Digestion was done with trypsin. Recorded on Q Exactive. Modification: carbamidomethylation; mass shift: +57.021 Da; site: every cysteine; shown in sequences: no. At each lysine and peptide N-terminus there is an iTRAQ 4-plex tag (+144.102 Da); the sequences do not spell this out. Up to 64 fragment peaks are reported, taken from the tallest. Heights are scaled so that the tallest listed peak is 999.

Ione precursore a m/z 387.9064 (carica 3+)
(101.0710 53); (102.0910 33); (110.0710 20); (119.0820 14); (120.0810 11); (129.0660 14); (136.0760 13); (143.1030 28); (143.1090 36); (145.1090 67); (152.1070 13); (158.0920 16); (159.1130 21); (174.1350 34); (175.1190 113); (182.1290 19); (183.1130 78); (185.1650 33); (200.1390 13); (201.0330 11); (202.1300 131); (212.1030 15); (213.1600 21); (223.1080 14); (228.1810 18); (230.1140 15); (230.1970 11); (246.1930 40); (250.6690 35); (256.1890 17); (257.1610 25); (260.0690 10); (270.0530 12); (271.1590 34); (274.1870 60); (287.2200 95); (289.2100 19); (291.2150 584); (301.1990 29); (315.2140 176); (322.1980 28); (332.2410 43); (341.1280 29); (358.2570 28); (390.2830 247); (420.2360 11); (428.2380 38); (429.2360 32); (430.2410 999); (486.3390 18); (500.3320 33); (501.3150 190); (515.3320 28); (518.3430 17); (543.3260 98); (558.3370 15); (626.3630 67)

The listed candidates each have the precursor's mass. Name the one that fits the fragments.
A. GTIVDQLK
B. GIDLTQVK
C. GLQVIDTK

The answer is GIDLTQVK, option B. A count of matched b and y ions gives 3 for A, 7 for B and 3 for C.

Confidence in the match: confident
Fragment assignments: 291.2150: y(1) | 390.2830: y(2) | 518.3430: y(3) | 202.1300: b(1) | 315.2140: b(2) | 430.2410: b(3) | 543.3260: b(4) | 274.1870: y(1)-17 | 500.3320: y(3)-18 | 501.3150: y(3)-17 | 626.3630: b(5)-18 | 174.1350: a(1) | 287.2200: a(2) | 515.3320: a(4) | 212.1030: int TQ-18 | 230.1140: int TQ | 101.0710: Q immonium | 145.1090: cleaved tag